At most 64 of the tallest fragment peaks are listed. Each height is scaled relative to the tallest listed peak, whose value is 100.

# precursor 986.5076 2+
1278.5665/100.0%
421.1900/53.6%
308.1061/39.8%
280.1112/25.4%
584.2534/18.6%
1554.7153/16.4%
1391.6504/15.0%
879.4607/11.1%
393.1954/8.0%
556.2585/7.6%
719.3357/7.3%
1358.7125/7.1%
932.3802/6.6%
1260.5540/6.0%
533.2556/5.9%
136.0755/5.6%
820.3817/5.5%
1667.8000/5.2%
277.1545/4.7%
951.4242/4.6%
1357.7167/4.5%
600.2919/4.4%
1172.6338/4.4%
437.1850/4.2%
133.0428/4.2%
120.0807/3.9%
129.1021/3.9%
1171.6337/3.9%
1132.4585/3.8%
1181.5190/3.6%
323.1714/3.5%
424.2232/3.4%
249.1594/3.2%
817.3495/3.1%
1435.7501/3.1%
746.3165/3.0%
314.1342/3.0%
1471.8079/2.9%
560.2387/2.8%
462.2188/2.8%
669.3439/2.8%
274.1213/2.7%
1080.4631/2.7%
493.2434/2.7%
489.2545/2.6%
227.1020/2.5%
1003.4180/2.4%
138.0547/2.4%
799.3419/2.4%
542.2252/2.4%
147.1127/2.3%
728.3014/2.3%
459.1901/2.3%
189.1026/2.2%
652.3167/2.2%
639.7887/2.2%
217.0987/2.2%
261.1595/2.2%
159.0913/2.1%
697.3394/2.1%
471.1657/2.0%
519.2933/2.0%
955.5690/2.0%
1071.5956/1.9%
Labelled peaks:
147.1127,y(1)
519.2933,y(5)
1435.7501,y(13)
879.4607,y(16)++
129.1021,y(1)-H2O
120.0807,F immonium
Candidates:
* DVPPQPEIITFDTPFAGK (0.40)
Neutral mass: 1971.001 Da

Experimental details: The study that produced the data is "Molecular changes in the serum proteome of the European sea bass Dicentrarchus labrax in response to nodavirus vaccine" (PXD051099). Material from Dicentrarchus labrax was analysed. Conditions of this sample: material: blood serum. Protein digestion was performed with trypsin. The instrument used was Orbitrap Exploris 480.